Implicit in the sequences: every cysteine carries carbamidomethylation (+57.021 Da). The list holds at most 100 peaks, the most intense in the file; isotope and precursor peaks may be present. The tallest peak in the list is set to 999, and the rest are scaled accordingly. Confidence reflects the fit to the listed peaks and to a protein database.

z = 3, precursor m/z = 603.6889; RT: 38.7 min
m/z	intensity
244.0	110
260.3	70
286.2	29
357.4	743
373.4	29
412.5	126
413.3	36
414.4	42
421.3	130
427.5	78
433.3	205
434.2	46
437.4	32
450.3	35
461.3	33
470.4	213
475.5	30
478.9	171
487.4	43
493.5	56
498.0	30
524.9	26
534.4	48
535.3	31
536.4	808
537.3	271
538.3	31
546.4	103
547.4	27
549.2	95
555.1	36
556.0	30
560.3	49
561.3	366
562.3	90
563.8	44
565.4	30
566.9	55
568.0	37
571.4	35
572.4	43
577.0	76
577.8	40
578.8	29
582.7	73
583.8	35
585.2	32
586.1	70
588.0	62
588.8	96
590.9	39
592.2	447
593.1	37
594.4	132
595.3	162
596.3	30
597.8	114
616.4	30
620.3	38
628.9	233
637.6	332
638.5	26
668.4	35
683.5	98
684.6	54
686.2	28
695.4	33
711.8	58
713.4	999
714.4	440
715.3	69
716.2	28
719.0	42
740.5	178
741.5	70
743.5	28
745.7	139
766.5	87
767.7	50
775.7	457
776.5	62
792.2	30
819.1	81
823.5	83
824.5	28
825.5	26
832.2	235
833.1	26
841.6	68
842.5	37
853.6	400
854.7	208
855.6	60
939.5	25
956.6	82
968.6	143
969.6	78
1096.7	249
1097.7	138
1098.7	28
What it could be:
1) IPILVFGLDQPENILK [0.99]
Formula: C86H141N19O23; Share of listed intensity explained: 58%; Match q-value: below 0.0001; Neutral mass: 1808.045 Da; Order not shown by the fragments: I1-I3
Interpreted peaks:
m/z 713.4: y(6)
m/z 536.4: b(5)
m/z 357.4: y(6)++
m/z 775.7: b(14)++
m/z 714.4: y(6) isotope
m/z 853.6: b(8)
m/z 637.6: y(11)++
m/z 537.3: b(5) isotope
m/z 1096.7: b(10)
m/z 832.2: b(15)++
m/z 854.7: b(8) isotope
m/z 740.5: b(7)
m/z 478.9: y(8)++
m/z 968.6: b(9)
m/z 1097.7: b(10) isotope
m/z 421.3: y(7)++
m/z 683.5: b(6)
m/z 549.2: b(10)++
m/z 766.5: b(14)-H2O++
m/z 956.6: y(8)
m/z 969.6: b(9) isotope
m/z 741.5: b(7) isotope
m/z 260.3: y(2)
m/z 684.6: b(6) isotope
m/z 563.8: y(10)++
m/z 487.4: y(4)
m/z 695.4: y(6)-H2O
m/z 437.4: b(4)
m/z 616.4: y(5)
m/z 373.4: y(3)
m/z 743.5: y(13)++

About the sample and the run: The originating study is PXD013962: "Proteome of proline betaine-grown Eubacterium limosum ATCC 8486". Sample source (organism): Eubacterium limosum. Proteins were digested with trypsin. Spectra from Orbitrap Fusion. Expect fragment mass errors of up to 0.5 m/z.